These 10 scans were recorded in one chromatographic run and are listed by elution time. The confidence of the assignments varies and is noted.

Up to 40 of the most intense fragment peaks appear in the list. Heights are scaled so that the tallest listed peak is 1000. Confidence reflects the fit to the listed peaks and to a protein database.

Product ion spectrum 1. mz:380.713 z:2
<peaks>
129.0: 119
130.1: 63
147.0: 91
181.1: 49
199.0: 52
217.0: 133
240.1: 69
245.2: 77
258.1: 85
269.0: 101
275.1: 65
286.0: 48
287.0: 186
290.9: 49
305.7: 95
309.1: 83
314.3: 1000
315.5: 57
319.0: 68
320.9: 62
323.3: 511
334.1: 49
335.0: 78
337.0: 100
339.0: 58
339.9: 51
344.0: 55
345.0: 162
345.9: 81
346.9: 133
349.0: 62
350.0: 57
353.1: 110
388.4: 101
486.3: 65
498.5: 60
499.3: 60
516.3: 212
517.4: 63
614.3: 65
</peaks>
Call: AVDSLKQ
Assignment confidence: moderate, 80%
Peak labels: {"147.0": "y1", "275.1": "y2", "286.0": "b3", "486.3": "b5", "614.3": "b6", "129.0": "y1-H2O", "258.1": "a3 or y2-NH3"}

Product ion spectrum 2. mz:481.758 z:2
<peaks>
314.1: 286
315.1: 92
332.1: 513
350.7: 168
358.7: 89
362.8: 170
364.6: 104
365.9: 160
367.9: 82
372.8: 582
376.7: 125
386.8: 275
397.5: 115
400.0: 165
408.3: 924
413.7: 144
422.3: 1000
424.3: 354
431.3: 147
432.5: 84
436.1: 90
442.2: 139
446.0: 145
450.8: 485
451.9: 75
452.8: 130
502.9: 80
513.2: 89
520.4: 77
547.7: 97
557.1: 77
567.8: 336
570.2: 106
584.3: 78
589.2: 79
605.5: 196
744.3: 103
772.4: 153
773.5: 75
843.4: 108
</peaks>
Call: DKRIC[+57.0215]VAT
Assignment confidence: strong, 90%
Chemical formula: C39H71N13O13S; Calculated monoisotopic mass: 961.5015 Da; Taxon: Schizosaccharomyces pombe; Order not shown by the fragments: K2-R3, C5-V6
Peak labels: {"424.3": "y7++", "400.0": "b3", "513.2": "b4", "772.4": "b6", "843.4": "b7", "422.3": "b7++", "773.5": "b6 13C"}

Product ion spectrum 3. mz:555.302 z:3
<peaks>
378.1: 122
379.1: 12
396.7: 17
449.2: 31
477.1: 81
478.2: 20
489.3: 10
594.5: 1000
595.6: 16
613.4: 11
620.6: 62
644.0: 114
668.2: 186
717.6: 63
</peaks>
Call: DDFVPIPIHRARID
Assignment confidence: strong, 90%
Chemical formula: C75H118N22O21; Calculated monoisotopic mass: 1662.8842 Da; Taxon: Schizosaccharomyces pombe; Order not shown by the fragments: P5-D14
Peak labels: {"594.5": "y10++", "644.0": "y11++", "717.6": "y12++", "378.1": "b3", "477.1": "b4", "379.1": "b3 13C", "478.2": "b4 13C"}

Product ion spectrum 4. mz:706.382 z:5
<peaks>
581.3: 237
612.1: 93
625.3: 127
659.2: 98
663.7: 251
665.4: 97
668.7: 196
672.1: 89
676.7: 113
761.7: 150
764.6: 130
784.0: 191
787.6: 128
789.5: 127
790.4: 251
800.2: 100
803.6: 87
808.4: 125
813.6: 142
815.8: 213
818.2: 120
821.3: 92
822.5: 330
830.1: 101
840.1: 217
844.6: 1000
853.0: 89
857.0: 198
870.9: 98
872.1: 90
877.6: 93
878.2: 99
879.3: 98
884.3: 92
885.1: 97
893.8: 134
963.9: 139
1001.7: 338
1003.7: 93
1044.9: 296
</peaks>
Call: no confident match

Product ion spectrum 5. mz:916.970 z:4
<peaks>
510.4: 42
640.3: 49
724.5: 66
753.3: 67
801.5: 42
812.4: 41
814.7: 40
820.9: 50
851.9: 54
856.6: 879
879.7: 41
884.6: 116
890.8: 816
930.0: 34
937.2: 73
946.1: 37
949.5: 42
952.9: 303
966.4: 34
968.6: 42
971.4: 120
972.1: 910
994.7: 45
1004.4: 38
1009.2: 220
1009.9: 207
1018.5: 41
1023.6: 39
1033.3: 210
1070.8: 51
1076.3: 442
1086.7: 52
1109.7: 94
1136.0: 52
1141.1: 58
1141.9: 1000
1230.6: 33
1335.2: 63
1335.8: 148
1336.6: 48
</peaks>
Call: DQPVEAIGWPLC[+57.0215]QPSDLKSKNKIGNVSIEEGQK
Assignment confidence: strong, 90%
Chemical formula: C159H258N44O53S; Calculated monoisotopic mass: 3663.8567 Da; Taxon: Schizosaccharomyces pombe; Order not shown by the fragments: D1-V4, P10-K33
Peak labels: {"1335.2": "y24++", "890.8": "y24+++", "952.9": "y25+++", "1033.3": "y28+++", "1076.3": "y29+++", "640.3": "b6", "753.3": "b7", "884.6": "y24-H2O+++", "1009.2": "b18-H2O++ or y27+++"}

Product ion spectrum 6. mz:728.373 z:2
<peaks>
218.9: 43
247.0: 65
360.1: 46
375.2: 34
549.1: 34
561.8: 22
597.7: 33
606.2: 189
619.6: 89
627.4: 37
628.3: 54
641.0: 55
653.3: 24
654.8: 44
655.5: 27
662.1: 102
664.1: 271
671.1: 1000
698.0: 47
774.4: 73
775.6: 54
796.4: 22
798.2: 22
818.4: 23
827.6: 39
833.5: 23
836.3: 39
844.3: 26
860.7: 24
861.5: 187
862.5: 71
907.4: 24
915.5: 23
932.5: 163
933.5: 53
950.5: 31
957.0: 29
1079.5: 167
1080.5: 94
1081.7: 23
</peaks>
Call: DMIFASFIRRAE
Assignment confidence: strong, 95%
Chemical formula: C65H102N18O18S; Calculated monoisotopic mass: 1454.7340 Da; Taxon: Schizosaccharomyces pombe; Order not shown by the fragments: F4-R9, A11-E12
Peak labels: {"375.2": "y3", "671.1": "y11++", "247.0": "b2", "360.1": "b3", "619.6": "b10++", "627.4": "y5-NH3", "774.4": "y6-NH3", "861.5": "y7-NH3", "932.5": "y8-NH3", "1079.5": "y9-NH3", "662.1": "y11-H2O++", "907.4": "b8-H2O", "862.5": "y7-NH3 13C", "933.5": "y8-NH3 13C", "1080.5": "y9-NH3 13C"}

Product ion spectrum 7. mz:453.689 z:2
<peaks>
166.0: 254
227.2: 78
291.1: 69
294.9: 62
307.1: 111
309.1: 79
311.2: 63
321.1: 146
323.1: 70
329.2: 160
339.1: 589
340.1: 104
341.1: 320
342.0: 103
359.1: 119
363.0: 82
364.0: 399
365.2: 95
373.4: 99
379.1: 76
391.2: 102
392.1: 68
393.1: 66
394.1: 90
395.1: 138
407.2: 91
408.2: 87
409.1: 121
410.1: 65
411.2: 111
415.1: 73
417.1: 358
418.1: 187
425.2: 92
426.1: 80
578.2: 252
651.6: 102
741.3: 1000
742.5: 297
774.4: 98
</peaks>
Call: DPMAYYF
Assignment confidence: weak, 60%
Peak labels: {"166.0": "y1", "329.2": "y2", "415.1": "b4", "578.2": "b5", "741.3": "b6", "311.2": "y2-H2O", "742.5": "b6 13C"}

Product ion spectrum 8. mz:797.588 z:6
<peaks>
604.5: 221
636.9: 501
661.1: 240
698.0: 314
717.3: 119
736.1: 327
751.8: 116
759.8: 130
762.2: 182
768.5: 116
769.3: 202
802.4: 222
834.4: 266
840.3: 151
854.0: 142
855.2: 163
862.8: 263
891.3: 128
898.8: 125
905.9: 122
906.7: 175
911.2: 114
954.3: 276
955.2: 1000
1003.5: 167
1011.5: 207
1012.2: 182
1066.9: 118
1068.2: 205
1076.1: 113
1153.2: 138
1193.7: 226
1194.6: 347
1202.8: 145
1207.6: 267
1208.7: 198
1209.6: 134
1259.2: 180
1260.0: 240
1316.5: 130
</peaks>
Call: unidentified

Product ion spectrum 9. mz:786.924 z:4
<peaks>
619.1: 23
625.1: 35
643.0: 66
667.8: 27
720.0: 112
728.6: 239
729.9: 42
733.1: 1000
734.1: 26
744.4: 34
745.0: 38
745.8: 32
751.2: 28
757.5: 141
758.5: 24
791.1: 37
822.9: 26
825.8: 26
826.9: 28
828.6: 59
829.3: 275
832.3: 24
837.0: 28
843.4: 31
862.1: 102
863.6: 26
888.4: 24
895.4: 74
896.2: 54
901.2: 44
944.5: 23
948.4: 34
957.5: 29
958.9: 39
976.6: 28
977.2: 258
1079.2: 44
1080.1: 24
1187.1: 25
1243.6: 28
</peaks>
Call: DTPFTVITLNEIEIAHLERVQFGLKNF
Assignment confidence: strong, 90%
Chemical formula: C145H226N36O42; Calculated monoisotopic mass: 3143.6655 Da; Taxon: Schizosaccharomyces pombe; Order not shown by the fragments: D1-T2, P3-T5, V6-T8, N10-E11, E13-F27
Peak labels: {"901.2": "y15++", "957.5": "y16++", "1079.2": "y18++", "720.0": "y18+++", "757.5": "y19+++", "862.1": "y22+++", "977.2": "y25+++", "728.6": "b13-H2O++", "829.3": "b15++ or y21+++"}

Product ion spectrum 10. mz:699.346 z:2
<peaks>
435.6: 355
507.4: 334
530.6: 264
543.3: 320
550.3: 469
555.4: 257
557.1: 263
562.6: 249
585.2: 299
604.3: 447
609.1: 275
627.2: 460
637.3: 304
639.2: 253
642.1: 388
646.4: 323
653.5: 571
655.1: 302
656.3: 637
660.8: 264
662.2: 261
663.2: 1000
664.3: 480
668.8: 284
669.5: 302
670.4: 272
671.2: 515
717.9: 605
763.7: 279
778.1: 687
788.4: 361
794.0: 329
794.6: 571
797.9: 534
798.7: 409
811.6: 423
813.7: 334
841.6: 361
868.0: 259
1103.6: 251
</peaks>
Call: no reliable match

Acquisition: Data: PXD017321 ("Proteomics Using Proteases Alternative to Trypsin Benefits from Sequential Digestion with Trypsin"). Sample source (organism): Schizosaccharomyces pombe OY26. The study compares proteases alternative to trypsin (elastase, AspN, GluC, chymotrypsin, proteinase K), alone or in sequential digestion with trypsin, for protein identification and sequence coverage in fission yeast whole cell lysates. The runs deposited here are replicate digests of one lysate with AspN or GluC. The sample: strain: oy26; material: whole cell lysate; extract: in-gel digest with AspN. Proteins were proteolysed with Asp-N. Recorded with CID fragmentation (instrument: LTQ Orbitrap Elite). MS2 resolution: low (0.5 m/z tolerance).